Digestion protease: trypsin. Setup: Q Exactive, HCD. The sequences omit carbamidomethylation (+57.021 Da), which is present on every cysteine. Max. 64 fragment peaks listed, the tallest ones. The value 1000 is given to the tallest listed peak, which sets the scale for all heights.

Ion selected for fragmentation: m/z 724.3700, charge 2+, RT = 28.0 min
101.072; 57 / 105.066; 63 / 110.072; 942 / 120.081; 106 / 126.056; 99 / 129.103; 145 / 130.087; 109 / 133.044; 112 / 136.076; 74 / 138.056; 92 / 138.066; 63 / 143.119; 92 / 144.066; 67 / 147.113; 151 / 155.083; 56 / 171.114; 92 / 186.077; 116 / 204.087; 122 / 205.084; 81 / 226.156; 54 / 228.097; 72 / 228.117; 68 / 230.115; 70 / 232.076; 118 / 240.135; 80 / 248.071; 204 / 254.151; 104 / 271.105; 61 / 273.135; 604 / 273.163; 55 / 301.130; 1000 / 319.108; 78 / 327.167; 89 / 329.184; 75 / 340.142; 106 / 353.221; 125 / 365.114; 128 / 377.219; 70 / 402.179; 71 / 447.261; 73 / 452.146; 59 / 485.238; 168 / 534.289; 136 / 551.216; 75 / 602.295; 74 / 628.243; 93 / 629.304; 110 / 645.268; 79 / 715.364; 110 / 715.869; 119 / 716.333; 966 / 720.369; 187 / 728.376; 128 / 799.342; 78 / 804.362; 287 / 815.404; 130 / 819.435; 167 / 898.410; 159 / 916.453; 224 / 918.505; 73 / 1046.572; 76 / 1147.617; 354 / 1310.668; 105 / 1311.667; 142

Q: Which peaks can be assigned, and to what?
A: 147.11 y1 +K, 447.26 y4 +NSV, 534.29 y5 +S, 720.37 y6 +W, 819.44 y7 +V, 918.51 y8 +V, 1046.57 y9 +Q, 1147.62 y10 +T, 1310.67 y11 +Y, 301.13 b2 +HY, 402.18 b3 +T, 629.30 b5 +QV, 728.38 b6 +V, 129.10 y1-18, 130.09 y1-17, 273.14 a2, 715.36 p-18^2, 715.87 p-17^2, 230.12 TQ internal, 329.18 TQV internal, 101.07 imm. Q, 110.07 imm. H, 136.08 imm. Y, 1311.67 y11 M+1

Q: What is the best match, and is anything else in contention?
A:
1. HYTQVVWSNSVK	0.99

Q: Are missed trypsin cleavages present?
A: None were missed.

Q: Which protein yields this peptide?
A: CAP (Cysteine-rich secretory proteins, Antigen 5, and Pathogenesis-related 1 protein) superfamily protein (At1g50050, F4I4X9, Arabidopsis thaliana), residues 120 to 131; it is shared, with other genes numbering 2.

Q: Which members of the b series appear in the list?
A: b2, b3, b5 and b6.